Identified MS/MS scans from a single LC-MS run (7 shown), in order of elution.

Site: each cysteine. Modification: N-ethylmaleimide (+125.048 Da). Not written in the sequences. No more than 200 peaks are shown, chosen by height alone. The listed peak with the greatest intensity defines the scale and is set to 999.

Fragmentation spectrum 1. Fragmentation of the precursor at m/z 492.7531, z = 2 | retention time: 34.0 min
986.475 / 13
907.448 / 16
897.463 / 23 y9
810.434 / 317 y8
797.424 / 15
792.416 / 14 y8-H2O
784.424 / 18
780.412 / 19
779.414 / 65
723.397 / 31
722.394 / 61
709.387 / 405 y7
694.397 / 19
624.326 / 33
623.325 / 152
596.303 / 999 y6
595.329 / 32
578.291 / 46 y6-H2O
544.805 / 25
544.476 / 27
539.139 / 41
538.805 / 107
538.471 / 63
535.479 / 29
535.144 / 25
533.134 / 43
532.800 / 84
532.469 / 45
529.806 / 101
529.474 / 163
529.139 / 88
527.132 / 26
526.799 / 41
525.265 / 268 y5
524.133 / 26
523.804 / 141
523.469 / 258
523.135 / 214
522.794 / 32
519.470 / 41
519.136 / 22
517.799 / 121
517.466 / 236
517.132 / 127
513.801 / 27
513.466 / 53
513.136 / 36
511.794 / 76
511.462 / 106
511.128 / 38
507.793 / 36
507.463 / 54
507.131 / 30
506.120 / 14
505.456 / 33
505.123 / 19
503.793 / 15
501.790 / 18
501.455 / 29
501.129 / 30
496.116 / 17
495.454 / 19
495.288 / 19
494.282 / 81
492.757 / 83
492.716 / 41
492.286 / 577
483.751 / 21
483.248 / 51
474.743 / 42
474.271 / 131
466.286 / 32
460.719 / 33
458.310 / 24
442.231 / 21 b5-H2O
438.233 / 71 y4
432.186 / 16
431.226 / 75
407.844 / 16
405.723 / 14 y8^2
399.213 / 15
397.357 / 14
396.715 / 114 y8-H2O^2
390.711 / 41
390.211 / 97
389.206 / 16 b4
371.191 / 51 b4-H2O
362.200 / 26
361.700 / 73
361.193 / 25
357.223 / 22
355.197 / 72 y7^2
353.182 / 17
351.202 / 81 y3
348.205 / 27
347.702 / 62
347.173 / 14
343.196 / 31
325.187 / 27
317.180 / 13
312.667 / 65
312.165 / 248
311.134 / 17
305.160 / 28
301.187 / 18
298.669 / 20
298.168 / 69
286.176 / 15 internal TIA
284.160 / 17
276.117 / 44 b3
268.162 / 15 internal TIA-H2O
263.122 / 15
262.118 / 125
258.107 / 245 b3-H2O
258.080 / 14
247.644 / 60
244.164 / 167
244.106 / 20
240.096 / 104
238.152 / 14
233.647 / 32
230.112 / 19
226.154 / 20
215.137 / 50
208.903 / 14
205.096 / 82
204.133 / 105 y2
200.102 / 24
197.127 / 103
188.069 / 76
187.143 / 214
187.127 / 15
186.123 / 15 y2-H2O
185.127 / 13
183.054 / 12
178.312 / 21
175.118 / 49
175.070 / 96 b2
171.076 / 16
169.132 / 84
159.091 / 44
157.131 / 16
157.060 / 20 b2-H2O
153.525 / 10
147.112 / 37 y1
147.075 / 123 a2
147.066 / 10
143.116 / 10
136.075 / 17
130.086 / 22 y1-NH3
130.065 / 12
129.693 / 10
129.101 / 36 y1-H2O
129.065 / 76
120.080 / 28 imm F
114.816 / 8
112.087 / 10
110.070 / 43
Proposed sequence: SSTIASSFGK 99%
Chemical formula: C42H69N11O16 | Theoretical neutral mass: 983.4924 Da | Neutral mass: 983.492 Da

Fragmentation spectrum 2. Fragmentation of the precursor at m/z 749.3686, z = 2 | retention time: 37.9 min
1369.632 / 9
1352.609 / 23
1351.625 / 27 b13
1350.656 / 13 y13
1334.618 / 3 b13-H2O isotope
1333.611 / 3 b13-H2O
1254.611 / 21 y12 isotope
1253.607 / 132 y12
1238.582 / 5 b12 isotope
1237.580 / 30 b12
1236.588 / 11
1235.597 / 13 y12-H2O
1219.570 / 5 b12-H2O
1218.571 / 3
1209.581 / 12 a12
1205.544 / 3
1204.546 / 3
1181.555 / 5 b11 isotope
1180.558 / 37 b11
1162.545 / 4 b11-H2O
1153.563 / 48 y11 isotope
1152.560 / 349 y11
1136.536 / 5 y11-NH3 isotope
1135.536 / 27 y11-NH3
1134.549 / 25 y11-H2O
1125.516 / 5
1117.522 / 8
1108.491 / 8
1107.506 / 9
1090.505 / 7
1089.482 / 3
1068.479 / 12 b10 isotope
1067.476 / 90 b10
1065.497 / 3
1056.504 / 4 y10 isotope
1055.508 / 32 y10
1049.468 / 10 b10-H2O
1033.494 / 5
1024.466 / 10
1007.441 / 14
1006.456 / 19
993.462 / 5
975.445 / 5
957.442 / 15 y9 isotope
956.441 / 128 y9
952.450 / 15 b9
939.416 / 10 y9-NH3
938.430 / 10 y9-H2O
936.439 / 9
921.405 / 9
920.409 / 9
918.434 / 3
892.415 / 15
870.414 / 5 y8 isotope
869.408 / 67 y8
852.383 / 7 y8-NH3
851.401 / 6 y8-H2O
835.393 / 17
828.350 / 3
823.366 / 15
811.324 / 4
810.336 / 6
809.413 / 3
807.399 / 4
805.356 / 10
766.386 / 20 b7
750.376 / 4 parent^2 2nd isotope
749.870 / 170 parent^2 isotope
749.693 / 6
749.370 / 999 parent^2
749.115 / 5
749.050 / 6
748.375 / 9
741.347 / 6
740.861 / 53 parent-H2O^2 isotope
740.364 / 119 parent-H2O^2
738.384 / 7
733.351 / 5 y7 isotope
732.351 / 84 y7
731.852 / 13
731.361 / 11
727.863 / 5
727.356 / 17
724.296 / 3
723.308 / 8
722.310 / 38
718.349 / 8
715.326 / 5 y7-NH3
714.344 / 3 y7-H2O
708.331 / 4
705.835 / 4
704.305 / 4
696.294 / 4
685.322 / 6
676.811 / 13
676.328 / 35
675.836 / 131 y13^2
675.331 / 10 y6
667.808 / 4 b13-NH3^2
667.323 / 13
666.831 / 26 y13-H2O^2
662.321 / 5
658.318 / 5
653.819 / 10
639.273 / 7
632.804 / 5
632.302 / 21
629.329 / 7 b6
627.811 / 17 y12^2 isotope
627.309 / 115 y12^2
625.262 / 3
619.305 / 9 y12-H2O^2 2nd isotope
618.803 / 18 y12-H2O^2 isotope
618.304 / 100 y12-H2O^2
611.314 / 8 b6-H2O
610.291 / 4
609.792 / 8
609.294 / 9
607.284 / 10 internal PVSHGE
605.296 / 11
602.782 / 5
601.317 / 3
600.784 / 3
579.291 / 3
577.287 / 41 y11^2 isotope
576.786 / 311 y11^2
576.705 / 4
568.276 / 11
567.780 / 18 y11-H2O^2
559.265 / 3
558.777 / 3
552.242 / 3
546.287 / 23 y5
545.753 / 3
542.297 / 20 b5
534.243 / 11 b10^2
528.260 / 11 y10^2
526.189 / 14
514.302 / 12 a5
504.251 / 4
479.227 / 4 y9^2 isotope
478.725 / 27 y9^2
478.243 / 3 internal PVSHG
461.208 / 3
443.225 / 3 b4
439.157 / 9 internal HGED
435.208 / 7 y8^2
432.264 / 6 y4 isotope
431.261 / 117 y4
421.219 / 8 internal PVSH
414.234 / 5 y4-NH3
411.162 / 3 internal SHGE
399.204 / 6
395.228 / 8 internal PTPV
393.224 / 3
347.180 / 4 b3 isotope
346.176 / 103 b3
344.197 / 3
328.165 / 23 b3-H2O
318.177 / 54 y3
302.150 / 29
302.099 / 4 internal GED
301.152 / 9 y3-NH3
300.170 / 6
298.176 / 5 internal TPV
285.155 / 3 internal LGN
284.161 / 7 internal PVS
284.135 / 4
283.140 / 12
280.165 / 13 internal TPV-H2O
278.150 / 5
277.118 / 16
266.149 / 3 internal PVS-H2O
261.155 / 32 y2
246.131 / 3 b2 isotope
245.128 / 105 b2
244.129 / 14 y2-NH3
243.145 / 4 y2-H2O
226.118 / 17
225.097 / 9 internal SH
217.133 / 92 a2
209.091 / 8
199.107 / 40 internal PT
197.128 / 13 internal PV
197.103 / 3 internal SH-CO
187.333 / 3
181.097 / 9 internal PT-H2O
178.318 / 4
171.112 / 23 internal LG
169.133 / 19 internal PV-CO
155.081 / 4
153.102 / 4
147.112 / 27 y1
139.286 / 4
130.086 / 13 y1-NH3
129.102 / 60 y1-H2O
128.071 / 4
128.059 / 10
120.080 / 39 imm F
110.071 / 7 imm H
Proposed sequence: FPTPVSHGEDLGNK 99%
Chemical formula: C66H100N18O22 | Theoretical neutral mass: 1496.7260 Da | Neutral mass: 1496.723 Da

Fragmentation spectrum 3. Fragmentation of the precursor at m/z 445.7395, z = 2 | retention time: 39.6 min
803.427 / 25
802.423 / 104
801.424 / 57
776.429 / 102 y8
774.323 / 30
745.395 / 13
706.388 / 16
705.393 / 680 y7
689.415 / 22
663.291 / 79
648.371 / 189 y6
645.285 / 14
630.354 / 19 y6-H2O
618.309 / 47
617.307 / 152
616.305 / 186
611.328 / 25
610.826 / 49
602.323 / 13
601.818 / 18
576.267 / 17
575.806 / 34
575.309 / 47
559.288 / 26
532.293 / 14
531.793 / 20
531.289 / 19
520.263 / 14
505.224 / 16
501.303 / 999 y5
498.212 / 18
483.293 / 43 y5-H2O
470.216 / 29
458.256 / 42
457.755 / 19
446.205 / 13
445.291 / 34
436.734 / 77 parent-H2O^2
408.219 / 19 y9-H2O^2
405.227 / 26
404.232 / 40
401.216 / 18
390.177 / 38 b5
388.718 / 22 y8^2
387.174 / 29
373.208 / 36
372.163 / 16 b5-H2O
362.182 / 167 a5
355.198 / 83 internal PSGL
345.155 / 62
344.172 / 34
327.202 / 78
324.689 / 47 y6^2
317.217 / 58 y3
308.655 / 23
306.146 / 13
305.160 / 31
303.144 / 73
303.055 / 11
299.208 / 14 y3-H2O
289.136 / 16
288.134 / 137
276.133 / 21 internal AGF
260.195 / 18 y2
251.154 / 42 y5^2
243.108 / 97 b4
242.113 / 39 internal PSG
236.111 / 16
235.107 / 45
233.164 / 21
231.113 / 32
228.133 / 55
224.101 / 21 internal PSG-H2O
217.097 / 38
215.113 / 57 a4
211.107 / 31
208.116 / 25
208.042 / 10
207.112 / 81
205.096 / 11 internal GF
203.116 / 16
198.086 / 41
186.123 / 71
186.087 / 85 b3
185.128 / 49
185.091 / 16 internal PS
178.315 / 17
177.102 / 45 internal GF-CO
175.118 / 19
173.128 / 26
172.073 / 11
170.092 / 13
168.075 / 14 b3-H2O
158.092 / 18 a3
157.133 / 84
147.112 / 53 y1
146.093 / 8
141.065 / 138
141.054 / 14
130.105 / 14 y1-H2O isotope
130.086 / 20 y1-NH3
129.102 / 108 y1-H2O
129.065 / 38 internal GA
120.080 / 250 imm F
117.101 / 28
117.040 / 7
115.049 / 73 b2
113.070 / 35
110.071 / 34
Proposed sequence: GGAGFPSGLK 99%
Chemical formula: C40H63N11O12 | Theoretical neutral mass: 889.4658 Da | Neutral mass: 889.464 Da

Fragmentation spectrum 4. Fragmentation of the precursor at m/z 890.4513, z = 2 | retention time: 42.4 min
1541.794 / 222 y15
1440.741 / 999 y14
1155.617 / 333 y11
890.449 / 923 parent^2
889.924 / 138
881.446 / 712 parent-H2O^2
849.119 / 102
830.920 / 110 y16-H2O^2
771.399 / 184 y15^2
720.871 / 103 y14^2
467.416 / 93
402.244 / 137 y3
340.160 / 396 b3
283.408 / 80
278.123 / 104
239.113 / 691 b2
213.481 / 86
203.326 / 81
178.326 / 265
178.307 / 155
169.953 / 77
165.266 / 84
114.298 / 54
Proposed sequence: THTPSTPSQAAALDNLR 90%
Chemical formula: C74H122N24O27 | Theoretical neutral mass: 1778.8911 Da | Neutral mass: 1778.888 Da

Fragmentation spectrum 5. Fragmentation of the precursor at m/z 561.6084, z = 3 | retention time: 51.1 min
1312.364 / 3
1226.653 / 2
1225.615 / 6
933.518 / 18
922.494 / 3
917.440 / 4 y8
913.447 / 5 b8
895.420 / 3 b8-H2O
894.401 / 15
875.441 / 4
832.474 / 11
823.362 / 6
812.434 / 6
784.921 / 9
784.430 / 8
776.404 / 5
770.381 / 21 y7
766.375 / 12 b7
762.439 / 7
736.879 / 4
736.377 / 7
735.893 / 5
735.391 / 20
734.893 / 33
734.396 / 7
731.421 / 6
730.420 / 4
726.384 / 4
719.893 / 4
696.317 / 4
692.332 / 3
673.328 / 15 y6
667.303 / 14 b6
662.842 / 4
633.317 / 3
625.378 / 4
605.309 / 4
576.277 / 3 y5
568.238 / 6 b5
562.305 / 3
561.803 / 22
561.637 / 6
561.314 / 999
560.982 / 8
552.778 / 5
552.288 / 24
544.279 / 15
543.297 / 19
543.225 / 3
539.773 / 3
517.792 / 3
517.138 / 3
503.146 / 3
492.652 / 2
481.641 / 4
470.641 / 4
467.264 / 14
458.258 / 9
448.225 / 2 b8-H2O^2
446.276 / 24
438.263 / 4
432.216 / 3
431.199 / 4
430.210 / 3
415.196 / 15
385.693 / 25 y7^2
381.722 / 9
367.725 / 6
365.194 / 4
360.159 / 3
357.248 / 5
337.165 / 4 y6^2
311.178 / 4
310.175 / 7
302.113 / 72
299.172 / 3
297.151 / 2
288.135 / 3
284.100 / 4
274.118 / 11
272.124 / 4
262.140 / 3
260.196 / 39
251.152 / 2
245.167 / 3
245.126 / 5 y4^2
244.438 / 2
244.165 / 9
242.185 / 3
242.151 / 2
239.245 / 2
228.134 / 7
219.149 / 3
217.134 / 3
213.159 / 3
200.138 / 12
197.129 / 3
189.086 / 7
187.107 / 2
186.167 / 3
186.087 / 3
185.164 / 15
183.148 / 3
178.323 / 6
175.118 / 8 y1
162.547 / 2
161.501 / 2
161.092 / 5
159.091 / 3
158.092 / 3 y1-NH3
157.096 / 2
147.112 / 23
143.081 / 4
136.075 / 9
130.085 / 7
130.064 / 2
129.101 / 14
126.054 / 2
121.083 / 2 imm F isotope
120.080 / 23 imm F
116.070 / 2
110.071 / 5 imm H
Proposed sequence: DHSVEVVFPPSEQGR 99%
Chemical formula: C73H111N21O25 | Theoretical neutral mass: 1681.8060 Da | Neutral mass: 1681.803 Da

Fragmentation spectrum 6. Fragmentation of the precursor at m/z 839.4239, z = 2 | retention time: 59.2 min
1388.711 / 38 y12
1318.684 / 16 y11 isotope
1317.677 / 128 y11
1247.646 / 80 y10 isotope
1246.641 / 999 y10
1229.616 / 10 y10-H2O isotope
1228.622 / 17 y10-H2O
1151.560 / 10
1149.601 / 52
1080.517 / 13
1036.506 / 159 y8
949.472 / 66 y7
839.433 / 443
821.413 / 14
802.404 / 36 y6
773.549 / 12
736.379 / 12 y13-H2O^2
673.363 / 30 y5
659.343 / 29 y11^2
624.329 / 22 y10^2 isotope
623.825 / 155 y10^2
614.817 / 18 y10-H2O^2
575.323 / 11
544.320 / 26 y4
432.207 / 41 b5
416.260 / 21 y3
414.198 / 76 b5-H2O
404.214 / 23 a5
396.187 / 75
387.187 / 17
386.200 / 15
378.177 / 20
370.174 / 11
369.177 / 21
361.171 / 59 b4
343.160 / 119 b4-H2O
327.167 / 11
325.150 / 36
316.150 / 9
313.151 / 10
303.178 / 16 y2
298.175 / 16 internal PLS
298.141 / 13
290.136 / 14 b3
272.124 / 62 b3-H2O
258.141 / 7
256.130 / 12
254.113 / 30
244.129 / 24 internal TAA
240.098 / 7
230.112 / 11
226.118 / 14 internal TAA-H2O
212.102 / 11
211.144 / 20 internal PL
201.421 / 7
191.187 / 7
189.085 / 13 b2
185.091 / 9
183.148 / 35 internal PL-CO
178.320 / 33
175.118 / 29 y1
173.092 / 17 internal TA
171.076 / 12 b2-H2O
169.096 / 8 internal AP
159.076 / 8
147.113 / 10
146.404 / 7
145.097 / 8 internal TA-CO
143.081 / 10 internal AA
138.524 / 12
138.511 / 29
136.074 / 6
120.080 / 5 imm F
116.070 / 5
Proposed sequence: STTAAPLSFEEQIQR 99%
Chemical formula: C72H116N20O26 | Theoretical neutral mass: 1676.8370 Da | Neutral mass: 1676.833 Da

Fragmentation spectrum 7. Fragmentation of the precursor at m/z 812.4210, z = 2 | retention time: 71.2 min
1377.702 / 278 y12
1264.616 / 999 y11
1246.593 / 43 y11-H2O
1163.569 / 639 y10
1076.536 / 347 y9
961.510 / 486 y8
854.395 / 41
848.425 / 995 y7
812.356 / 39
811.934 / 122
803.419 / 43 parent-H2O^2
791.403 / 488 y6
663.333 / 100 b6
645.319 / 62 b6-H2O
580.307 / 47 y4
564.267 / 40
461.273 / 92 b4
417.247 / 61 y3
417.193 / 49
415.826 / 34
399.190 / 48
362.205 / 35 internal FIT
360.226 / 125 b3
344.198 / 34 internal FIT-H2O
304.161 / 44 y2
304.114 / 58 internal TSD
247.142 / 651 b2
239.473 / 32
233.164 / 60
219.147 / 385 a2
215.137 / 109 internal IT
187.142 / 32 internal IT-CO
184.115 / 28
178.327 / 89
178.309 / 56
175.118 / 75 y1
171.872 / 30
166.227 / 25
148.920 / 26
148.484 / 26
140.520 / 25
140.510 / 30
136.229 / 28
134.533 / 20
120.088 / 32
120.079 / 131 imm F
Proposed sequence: VFITSDLGPNYLER 99%
Chemical formula: C74H114N18O23 | Theoretical neutral mass: 1622.8304 Da | Neutral mass: 1622.827 Da

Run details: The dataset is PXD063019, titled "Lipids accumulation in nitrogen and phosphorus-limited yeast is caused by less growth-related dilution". Species in the dataset: Yarrowia lipolytica and Rhodotorula toruloides. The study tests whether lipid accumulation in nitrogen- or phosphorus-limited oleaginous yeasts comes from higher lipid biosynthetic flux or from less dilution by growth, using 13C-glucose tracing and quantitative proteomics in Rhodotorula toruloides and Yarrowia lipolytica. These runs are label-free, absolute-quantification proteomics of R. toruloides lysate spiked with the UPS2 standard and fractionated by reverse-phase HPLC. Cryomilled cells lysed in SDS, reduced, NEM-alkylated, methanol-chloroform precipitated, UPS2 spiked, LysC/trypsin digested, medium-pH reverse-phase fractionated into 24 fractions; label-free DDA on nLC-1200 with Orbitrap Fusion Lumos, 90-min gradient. The enzyme used for digestion was trypsin. Fragmentation: HCD.